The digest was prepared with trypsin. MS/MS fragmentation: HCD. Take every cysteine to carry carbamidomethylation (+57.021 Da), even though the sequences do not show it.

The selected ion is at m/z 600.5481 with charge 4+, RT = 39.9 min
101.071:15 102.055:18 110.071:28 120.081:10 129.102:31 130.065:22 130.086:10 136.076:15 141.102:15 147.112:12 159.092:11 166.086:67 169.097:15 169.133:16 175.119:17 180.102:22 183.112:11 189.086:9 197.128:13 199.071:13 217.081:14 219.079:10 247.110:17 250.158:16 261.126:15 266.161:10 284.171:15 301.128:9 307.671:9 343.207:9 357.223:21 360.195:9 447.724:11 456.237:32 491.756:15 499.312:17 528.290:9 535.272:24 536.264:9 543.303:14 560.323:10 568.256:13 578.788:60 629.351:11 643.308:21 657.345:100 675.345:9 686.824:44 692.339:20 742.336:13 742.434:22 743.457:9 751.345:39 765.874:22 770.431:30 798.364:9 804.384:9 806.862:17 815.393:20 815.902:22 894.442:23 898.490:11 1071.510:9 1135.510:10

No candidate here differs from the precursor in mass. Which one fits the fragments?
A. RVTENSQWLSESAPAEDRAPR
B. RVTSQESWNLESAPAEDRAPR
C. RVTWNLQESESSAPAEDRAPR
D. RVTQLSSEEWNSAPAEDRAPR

Answer C: RVTWNLQESESSAPAEDRAPR.

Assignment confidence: 0.99
Annotation:
ion	m/z
imm. Q	101.071
imm. E	102.055
b2-NH3^2+	120.081
internal AP-CO	141.102
imm. W	159.092
internal AP	169.097
y1	175.119
internal ES-CO	189.086
internal ES-H2O	199.071
internal ES	217.081
y4^2+	250.158
internal WN	301.128
y5^2+	307.671
y3	343.207
b3	357.223
y8-NH3^2+	447.724
y8^2+	456.237
y9^2+	491.756
y4	499.312
y10^2+	535.272
b4	543.303
y11^2+	578.788
a5	629.351
y12^2+	643.308
b5	657.345
y13^2+	686.824
y14-H2O^2+	742.336
a6	742.434
y14^2+	751.345
b6	770.431
y15-NH3^2+	806.862
y8-NH3	894.442
b7	898.490